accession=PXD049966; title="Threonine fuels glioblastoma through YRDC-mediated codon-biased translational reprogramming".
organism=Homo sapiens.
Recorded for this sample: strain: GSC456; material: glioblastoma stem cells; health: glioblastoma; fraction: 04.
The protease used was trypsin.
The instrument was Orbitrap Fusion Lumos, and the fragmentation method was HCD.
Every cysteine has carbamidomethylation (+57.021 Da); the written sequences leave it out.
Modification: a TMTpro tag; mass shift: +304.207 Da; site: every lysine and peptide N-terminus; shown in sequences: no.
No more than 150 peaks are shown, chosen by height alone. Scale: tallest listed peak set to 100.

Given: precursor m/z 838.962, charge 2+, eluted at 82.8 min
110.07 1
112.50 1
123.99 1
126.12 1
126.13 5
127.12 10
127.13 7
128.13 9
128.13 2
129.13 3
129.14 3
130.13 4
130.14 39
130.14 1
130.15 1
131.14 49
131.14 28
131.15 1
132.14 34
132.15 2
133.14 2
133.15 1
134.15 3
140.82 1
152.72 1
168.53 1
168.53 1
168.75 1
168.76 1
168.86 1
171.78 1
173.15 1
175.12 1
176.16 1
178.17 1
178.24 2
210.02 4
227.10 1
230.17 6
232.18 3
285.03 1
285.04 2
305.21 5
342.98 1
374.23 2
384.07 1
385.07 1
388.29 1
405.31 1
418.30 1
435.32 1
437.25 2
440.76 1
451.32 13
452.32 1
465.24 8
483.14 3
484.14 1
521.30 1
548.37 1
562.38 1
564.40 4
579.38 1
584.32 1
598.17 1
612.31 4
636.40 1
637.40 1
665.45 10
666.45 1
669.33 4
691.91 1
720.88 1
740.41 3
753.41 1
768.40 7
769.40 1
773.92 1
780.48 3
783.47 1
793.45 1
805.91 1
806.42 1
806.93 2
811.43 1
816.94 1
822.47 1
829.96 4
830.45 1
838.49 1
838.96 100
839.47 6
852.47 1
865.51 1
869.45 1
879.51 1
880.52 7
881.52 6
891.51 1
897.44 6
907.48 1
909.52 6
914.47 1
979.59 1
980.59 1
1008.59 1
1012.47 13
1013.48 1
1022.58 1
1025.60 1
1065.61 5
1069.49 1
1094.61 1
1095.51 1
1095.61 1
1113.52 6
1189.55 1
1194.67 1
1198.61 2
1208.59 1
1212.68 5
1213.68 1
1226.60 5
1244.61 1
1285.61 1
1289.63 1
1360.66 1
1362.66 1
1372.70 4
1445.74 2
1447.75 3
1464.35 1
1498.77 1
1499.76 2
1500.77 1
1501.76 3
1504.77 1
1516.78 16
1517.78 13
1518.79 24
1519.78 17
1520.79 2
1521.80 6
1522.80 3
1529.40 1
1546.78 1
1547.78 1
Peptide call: CFGVEDTLK [very strong]
Chemical formula: C62[13C]14H123N13[15N]4O22S
Calculated monoisotopic mass: 1675.9100 Da
Intensity explained: 71%
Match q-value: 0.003
Source protein: Eukaryotic peptide chain release factor subunit 1 (ETF1, P62495)
Protein's organism: Homo sapiens
Measured neutral mass: 1675.909 Da
Annotation: 451.32 is y1 | 564.40 is y2 | 665.45 is y3 | 780.48 is y4 | 909.52 is y5 | 1008.59 is y6 | 1065.61 is y7 | 1212.68 is y8 | 465.24 is b1 | 612.31 is b2 | 669.33 is b3 | 768.40 is b4 | 897.44 is b5 | 1012.47 is b6 | 1113.52 is b7 | 1226.60 is b8 | 891.51 is y5-H2O | 1194.67 is y8-H2O | 1095.51 is b7-H2O | 1208.59 is b8-H2O | 437.25 is a1 | 584.32 is a2 | 740.41 is a4 | 869.45 is a5 | 1198.61 is a8 | 829.96 is prec-H2O²⁺ | 830.45 is prec-NH3²⁺ | 838.96 is prec²⁺ | 305.21 is intact tag | 126.12 is tag reporter | 126.13 is tag reporter | 127.12 is tag reporter | 127.13 is tag reporter | 128.13 is tag reporter | 128.13 is tag reporter | 129.13 is tag reporter | 129.14 is tag reporter | 130.13 is tag reporter | 130.14 is tag reporter | 130.14 is tag reporter | 130.15 is tag reporter | 131.14 is tag reporter | 131.14 is tag reporter | 131.15 is tag reporter | 132.14 is tag reporter | 132.15 is tag reporter | 133.14 is tag reporter | 133.15 is tag reporter | 134.15 is tag reporter | 452.32 is y1 isotope | 666.45 is y3 isotope | 769.40 is b4 isotope | 839.47 is prec²⁺ isotope | 1013.48 is b6 isotope | 1213.68 is y8 isotope